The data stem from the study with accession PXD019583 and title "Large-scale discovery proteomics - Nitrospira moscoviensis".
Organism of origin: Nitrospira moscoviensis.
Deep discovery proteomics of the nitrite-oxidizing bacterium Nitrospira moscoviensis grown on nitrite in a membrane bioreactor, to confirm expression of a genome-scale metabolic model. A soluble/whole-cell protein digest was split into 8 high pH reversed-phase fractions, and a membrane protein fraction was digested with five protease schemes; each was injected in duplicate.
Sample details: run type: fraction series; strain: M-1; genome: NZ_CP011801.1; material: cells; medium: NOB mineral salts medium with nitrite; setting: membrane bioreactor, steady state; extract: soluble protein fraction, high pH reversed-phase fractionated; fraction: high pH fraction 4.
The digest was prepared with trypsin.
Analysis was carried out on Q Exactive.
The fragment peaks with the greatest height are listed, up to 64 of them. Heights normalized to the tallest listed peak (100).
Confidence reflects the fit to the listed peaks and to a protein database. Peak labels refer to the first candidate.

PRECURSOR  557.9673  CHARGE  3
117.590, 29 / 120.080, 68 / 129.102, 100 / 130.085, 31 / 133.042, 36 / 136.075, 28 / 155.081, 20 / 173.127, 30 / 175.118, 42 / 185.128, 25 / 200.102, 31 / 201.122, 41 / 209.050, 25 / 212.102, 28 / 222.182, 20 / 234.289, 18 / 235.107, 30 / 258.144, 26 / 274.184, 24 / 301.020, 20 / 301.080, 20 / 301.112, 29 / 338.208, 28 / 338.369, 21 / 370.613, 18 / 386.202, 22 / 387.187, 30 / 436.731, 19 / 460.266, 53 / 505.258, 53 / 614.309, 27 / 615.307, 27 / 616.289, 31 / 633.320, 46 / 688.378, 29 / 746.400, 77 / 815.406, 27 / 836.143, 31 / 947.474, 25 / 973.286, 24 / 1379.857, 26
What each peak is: y1-H2O (129.10); y1-NH3 (130.09); a2 (173.13); b2 (201.12); y2-H2O (258.14); int. DQG (301.11); y3-H2O (386.20); y3-NH3 (387.19); y4 (505.26); b6 (614.31); y5-H2O (615.31); y5-NH3 (616.29); y5 (633.32); y6 (746.40)
ID: VTDQGLAQLIQTQEK (confidence 0.90)
Modified residues: none; Chemical formula: C71H122N20O26; Calculated monoisotopic mass: 1670.8839 Da; Precursor mass error: -2.3 ppm; Matched intensity: 43%; Protein match: phenylalanine--tRNA ligase (pheT, A0A0K2G731); Location: 118-132; Order taken from the database: V1-T2, D3-L6, A7-L9, T12-K15